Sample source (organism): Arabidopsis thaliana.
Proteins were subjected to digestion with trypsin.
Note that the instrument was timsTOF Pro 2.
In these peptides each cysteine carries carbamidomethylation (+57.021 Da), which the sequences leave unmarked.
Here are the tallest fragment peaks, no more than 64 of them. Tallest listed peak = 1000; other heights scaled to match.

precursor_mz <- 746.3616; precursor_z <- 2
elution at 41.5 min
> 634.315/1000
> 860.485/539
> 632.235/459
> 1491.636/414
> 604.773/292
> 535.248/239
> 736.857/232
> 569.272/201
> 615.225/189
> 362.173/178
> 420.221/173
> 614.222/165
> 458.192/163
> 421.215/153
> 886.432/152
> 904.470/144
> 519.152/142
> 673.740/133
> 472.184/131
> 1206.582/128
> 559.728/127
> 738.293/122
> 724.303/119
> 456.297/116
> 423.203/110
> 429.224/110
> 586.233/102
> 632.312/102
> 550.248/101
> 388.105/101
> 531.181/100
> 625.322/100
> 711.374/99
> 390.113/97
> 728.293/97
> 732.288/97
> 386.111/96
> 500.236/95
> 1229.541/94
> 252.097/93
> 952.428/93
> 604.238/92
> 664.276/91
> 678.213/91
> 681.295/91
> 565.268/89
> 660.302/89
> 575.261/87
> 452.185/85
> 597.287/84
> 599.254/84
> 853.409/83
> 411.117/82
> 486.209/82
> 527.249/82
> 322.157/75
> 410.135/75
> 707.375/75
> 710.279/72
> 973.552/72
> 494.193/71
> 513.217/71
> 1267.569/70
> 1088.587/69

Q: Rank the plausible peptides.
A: ENCDLIIVDTSGR [0.99]

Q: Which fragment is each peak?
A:
y4 420.221
y5 535.248
y6 634.315
y8 860.485
y10 1088.587
b4 519.152
b5 632.235
b3-H2O 386.111
b5-H2O 614.222
b6-NH3 728.293
a5 604.238

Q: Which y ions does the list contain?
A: y4, y5, y6, y8 and y10.

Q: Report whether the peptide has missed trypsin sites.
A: None were missed.

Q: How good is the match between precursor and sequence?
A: We calculate m/z 746.3590, so the error is +3.4 ppm.

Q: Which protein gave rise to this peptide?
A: Signal recognition particle subunit SRP54 2 (SRP-54B, P49966), residues 184 to 196 (other genes whose proteins hold it: 7).